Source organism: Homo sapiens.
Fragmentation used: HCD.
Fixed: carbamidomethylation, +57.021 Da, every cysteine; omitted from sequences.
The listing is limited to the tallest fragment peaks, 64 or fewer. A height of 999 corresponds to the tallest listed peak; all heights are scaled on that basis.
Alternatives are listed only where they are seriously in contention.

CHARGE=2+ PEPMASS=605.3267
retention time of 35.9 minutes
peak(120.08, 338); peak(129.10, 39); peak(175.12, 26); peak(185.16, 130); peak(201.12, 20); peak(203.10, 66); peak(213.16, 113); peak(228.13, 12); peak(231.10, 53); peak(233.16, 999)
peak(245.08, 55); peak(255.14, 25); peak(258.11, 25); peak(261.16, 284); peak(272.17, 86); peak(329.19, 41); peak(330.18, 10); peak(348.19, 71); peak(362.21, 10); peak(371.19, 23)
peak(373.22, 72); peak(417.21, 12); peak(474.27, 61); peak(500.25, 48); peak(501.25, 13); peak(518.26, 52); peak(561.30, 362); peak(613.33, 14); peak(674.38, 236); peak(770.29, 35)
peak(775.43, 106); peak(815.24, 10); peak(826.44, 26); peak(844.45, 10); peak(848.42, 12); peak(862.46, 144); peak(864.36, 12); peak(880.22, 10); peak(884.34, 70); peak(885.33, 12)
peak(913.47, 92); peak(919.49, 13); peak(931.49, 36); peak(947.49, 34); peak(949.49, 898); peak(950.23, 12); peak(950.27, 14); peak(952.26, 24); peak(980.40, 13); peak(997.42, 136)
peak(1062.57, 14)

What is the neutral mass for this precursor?
In daltons, 1208.639, from (m/z − 1.00728) × 2.

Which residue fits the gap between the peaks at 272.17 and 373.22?
The step is 101.05; threonine (T) has residue mass 101.05 and matches it.

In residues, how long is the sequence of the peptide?
11 residues in total.

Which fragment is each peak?
ion	m/z
y1+	175.12
y2+	272.17
y3+	373.22
y4+	474.27
y5+	561.30
y6+	674.38
y7+	775.43
y8+	862.46
y9+	949.49
y10+	1062.57
b2+	261.16
b3+	348.19
y2-NH3+	255.14
y8-H2O+	844.45
y9-H2O+	931.49
b3-H2O+	330.18
b4-H2O+	417.21
b5-H2O+	518.26
a2+	233.16
int. IS	201.12
int. TT	203.10
Imm-F	120.08

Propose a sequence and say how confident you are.
FISSTISTTPR
Estimated confidence: firm
Close rivals: none

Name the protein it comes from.
CD44 antigen (CD44, P16070), residues 303 to 313.

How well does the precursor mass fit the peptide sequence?
The calculated m/z is 605.3273, so the error is -1.0 ppm.

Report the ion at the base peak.
The peak at m/z 233.16 is the ion a2+, which here means the first 2 residues (FI), charge 1+, minus CO.